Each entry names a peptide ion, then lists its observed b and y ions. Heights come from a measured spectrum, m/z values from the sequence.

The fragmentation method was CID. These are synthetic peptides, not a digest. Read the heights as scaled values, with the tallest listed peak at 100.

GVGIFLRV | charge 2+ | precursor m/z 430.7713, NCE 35
157.097; 13 "b2+" | 214.119; 7 "b3+" | 274.187; 5 "y2+" | 327.203; 47 "b4+" | 352.726; 11 "y6++" | 372.232; 19 "b7++"
387.271; 15 "y3+" | 402.261; 6 "y7++" | 474.271; 9 "b5+" | 534.340; 100 "y4+" | 587.355; 4 "b6+" | 647.424; 6 "y5+"
704.445; 60 "y6+" | 743.456; 10 "b7+"

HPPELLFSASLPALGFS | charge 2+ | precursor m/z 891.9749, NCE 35
423.224; 5 "y4+" | 574.298; 3 "b5+" | 591.314; 100 "y6+" | 596.822; 3 "b11++" | 645.348; 1 "b12++" | 680.867; 7 "b13++"
687.382; 9 "b6+" | 704.398; 10 "y7+" | 737.409; 26 "b14++" | 765.919; 5 "b15++" | 791.430; 9 "y8+" | 834.451; 12 "b7+"
839.454; 47 "b16++" | 862.467; 7 "y9+" | 921.483; 4 "b8+" | 949.499; 6 "y10+" | 992.520; 13 "b9+" | 1079.552; 9 "b10+"
1096.567; 5 "y11+" | 1192.636; 94 "b11+" | 1209.651; 2 "y12+" | 1322.735; 1 "y13+" | 1360.726; 7 "b13+" | 1473.810; 5 "b14+"
1530.832; 2 "b15+"

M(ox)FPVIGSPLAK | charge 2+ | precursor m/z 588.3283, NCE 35
295.111; 39 "b2+" | 392.164; 3 "b3+" | 428.287; 6 "y4+" | 441.276; 46 "y9++" | 491.232; 13 "b4+" | 515.319; 8 "y5+"
572.340; 52 "y6+" | 604.316; 28 "b5+" | 661.338; 4 "b6+" | 685.424; 26 "y7+" | 748.370; 3 "b7+" | 784.493; 6 "y8+"
881.545; 100 "y9+" | 958.507; 1 "b9+" | 1028.614; 1 "y10+" | 1029.544; 3 "b10+"

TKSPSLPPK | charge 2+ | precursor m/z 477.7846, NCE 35
230.150; 30 "b2+" | 244.166; 3 "y2+" | 317.182; 13 "b3+" | 341.218; 22 "y3+" | 427.261; 4 "y8++" | 541.334; 2 "y5+"
614.351; 9 "b6+" | 638.387; 37 "y6+" | 711.404; 2 "b7+" | 725.419; 100 "y7+"

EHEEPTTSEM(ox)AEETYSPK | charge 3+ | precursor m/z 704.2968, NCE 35
244.166; 11 "y2+" | 298.158; 2 "y5++" | 311.627; 1 "b5++" | 331.198; 28 "y3+" | 396.151; 1 "b3+" | 412.675; 2 "b7++"
427.201; 3 "y7++" | 456.191; 2 "b8++" | 462.719; 2 "y8++" | 494.261; 11 "y4+" | 520.712; 2 "b9++" | 525.194; 7 "b4+"
536.237; 14 "y9++" | 594.230; 14 "b10++" | 595.309; 17 "y5+" | 600.758; 4 "y10++" | 622.247; 2 "b5+" | 629.748; 16 "b11++"
644.274; 11 "y11++" | 694.798; 100 "y12++" | 723.294; 3 "b6+" | 724.351; 18 "y6+" | 745.322; 2 "y13++" | 758.791; 12 "b13++"
793.848; 3 "y14++" | 809.315; 14 "b14++" | 824.342; 5 "b7+" | 853.394; 22 "y7+" | 890.846; 29 "b15++" | 911.374; 7 "b8+"
922.891; 2 "y16++" | 924.431; 16 "y8+" | 934.362; 41 "b16++" | 982.889; 3 "b17++" | 991.420; 1 "y17++" | 1040.417; 6 "b9+"
1071.466; 6 "y9+" | 1187.452; 2 "b10+" | 1200.509; 2 "y10+" | 1287.541; 1 "y11+"

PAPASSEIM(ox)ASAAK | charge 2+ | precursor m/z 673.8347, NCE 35
589.790; 100 "y12++" | 594.292; 2 "y6+" | 625.308; 5 "y13++" | 707.376; 3 "y7+" | 836.418; 2 "y8+" | 923.450; 4 "y9+"
1010.482; 8 "y10+" | 1081.519; 2 "y11+" | 1178.572; 10 "y12+"

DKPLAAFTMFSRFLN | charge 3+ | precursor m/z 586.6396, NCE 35
244.129; 2 "b2+" | 246.145; 2 "y2+" | 341.182; 2 "b3+" | 392.211; 2 "y6++" | 393.213; 3 "y3+" | 422.732; 2 "b8++"
457.731; 2 "y7++" | 488.252; 4 "b9++" | 508.255; 2 "y8++" | 525.303; 2 "b5+" | 549.314; 6 "y4+" | 561.786; 7 "b10++"
596.340; 2 "b6+" | 605.302; 2 "b11++" | 636.346; 6 "y5+" | 683.353; 15 "b12++" | 743.409; 1 "b7+" | 756.887; 24 "b13++"
757.895; 14 "y13++" | 783.415; 8 "y6+" | 813.429; 100 "b14++" | 844.456; 2 "b8+" | 914.455; 1 "y7+"

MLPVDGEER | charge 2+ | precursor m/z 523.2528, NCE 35
245.132; 11 "b2+" | 401.190; 100 "y7++" | 457.733; 1 "y8++" | 490.226; 2 "y4+" | 605.253; 3 "y5+" | 801.374; 48 "y7+"

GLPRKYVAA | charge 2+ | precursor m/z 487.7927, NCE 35
161.092; 7 "y2+" | 171.113; 14 "b2+" | 260.160; 2 "y3+" | 354.214; 1 "y6++" | 358.216; 87 "b6++" | 402.740; 100 "y7++"
407.750; 21 "b7++" | 423.224; 3 "y4+" | 424.267; 4 "b4+" | 443.269; 25 "b8++" | 459.282; 4 "y8++" | 551.319; 3 "y5+"
552.362; 12 "b5+" | 707.420; 1 "y6+" | 715.425; 59 "b6+" | 804.473; 27 "y7+" | 814.493; 22 "b7+"

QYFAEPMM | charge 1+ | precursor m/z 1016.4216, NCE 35
292.129; 1 "b2+" | 378.152; 40 "y3+" | 439.198; 8 "b3+" | 507.194; 7 "y4+" | 510.235; 4 "b4+" | 578.231; 2 "y5+"
639.277; 100 "b5+" | 725.300; 12 "y6+" | 736.330; 8 "b6+" | 867.371; 22 "b7+" | 888.363; 3 "y7+"